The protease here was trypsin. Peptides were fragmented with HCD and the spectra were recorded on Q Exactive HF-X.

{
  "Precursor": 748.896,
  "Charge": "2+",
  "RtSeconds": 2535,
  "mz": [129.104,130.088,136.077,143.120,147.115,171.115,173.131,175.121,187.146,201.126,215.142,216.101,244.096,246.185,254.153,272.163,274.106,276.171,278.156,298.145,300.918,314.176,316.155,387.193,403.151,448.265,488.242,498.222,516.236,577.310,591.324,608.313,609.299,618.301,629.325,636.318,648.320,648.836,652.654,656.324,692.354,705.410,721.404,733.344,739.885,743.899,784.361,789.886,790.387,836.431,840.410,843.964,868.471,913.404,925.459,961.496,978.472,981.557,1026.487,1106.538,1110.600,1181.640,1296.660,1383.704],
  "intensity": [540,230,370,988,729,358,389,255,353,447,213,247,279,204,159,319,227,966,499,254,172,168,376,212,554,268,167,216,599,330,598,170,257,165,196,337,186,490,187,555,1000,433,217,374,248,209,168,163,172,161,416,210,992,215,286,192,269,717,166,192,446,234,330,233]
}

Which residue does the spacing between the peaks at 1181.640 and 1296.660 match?
Here the gap is 115.020, a match for asparagine (N) with deamidation with its residue mass of 115.027.

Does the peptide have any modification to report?
Yes, list deamidation on N3.

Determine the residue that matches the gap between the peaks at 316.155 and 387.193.
The observed gap, 71.038, agrees with the residue mass of alanine (A), 71.037.

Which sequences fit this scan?
ISN(deam)AEIYKEGIMK
Conf.: 99%
Not ruled out: n/a

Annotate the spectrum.
129.104 = y1-18 | 130.088 = y1-17 | 136.077 = imm(Y) | 143.120 = int GI-28 | 147.115 = y1 | 171.115 = int GI | 173.131 = a2 | 201.126 = b2 | 274.106 = int SN(deam)A | 278.156 = y2 | 298.145 = b3-18 | 314.176 = int AEI | 316.155 = b3 | 387.193 = b4 | 403.151 = int SN(deam)AE | 448.265 = y4 | 488.242 = a5 | 498.222 = b5-18 | 516.236 = b5 | 577.310 = y5 | 591.324 = y10^2 | 629.325 = b6 | 648.836 = y11^2 | 692.354 = y12^2 | 705.410 = y6 | 739.885 = precursor-18^2 | 868.471 = y7 | 981.557 = y8 | 1110.600 = y9 | 1181.640 = y10 | 1296.660 = y11 | 1383.704 = y12

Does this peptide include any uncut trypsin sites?
Missed cleavages: 1; C-terminal to K8.

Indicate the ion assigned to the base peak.
That's y12^2 at m/z 692.354, in other words the last 12 residues (SNAEIYKEGIMK), charge 2+.

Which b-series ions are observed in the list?
b2, b3, b4, b5 and b6.

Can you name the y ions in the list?
y1, y2, y4, y5, y6, y7, y8, y9, y10, y11 and y12.